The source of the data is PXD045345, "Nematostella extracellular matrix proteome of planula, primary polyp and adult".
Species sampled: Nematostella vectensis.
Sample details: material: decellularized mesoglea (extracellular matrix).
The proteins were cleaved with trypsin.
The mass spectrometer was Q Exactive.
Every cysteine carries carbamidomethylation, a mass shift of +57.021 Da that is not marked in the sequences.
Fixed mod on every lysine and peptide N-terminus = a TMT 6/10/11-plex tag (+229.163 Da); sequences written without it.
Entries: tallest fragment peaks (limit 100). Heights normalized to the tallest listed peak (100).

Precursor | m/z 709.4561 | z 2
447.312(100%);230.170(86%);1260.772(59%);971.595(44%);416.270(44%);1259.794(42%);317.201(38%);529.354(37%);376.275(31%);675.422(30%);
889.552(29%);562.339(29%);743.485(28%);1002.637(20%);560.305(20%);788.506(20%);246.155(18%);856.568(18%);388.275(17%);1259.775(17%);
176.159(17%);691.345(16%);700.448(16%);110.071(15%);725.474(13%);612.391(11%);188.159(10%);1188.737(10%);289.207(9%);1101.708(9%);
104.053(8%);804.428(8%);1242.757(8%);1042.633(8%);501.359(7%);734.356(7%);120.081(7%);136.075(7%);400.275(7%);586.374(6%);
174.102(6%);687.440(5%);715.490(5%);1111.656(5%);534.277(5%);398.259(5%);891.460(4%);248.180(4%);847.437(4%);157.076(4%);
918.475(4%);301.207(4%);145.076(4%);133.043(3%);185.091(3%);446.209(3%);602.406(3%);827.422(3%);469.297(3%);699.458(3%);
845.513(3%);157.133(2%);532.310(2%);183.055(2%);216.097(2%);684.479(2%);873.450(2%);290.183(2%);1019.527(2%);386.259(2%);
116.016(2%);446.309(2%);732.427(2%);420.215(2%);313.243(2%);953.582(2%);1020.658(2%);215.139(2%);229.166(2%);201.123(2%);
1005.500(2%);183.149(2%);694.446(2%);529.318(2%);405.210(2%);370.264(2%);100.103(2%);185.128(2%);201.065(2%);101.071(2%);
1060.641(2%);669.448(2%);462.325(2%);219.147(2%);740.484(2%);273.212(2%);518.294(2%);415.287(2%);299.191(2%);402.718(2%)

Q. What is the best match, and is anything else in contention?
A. SVLTIIDAK
ID confidence: 99%
Could also be: n/a

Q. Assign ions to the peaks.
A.
447.312 y2
230.170 cleaved tag
971.595 b7
416.270 b2
317.201 b1
529.354 b3
376.275 y1
675.422 y4
889.552 y6
562.339 y3
743.485 b5
1002.637 y7
788.506 y5
856.568 b6
388.275 a2
700.448 precursor-H2O(2+)
725.474 b5-H2O
612.391 b4-H2O
289.207 a1
1101.708 y8
1042.633 b8
501.359 a3
715.490 a5
398.259 b2-H2O
953.582 b7-H2O
215.139 internal LT

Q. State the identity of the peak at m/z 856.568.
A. The ion b6 accounts for m/z 856.568: the first 6 residues (SVLTII), charge 1+.